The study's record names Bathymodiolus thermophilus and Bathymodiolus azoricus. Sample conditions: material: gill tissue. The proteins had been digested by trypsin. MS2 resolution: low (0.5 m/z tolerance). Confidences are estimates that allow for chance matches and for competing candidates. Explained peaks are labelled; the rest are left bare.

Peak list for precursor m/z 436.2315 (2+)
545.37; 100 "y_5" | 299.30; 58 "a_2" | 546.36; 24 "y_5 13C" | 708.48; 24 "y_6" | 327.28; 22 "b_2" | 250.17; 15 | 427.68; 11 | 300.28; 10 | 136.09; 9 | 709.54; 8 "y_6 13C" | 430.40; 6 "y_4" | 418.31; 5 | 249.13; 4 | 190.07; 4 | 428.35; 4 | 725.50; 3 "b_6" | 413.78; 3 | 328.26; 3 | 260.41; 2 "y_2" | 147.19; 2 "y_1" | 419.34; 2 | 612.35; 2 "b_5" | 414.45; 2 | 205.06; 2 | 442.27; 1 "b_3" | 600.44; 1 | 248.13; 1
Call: YYDGLIK
Estimated confidence: 99%
Modifications: none
Chemical formula: C42H62N8O12
Calculated mass: 870.4487 Da
Mass error: -0.3 ppm
Explained intensity: 77%
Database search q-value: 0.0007
Stretches of unproven order: G4-L5